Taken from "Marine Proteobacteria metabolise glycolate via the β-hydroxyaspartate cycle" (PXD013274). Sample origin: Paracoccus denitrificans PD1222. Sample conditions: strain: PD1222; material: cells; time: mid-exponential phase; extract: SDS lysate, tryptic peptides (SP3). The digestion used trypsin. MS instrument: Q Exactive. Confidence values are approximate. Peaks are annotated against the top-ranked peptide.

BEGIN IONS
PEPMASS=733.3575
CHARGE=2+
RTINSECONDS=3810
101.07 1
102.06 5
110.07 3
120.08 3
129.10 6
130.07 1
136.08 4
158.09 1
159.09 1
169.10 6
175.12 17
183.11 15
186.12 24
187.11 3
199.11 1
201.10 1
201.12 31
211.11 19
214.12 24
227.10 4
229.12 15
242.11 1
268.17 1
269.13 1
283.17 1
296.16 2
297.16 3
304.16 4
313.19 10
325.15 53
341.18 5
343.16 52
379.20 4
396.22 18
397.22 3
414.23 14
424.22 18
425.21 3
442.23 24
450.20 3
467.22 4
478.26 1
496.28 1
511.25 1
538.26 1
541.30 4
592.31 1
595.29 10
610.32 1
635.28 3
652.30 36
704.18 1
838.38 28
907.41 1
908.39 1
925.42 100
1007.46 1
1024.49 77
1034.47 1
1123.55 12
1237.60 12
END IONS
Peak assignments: a1 (102.06); imm Y (136.08); y1-17 (158.09); imm W (159.09); internal VS-18 (169.10); y1 (175.12); internal VN-28 (186.12); internal VS (187.11); a2 (201.12); b2-18 (211.11); internal VN (214.12); b2 (229.12); y2 (304.16); internal VNV (313.19); b3-18 (325.15); b3 (343.16); a4 (414.23); b4-18 (424.22); b4 (442.23); y3-17 (450.20); y3 (467.22); y4 (538.26); b5 (541.30); y5 (595.29); b6-18 (610.32); y6-17 (635.28); y6 (652.30); y7 (838.38); y8-18 (907.41); y8-17 (908.39); y8 (925.42); y9-17 (1007.46); y9 (1024.49); y10 (1123.55); y11 (1237.60)
Shortlist:
* EVNVVSWGGAYER	0.99
Modifications: none
Molecular formula: C65H96N18O21
Matched intensity: 88%
Bond coverage: 11 of 12
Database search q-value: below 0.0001
Source protein: Polyamine ABC trasnporter, periplasmic polyamine-binding protein (Pden_2151, A1B3Z9)
Residues: 24-36
Species: Paracoccus denitrificans
Neutral mass: 1464.700 Da
Residues the ladder does not order: E1-V2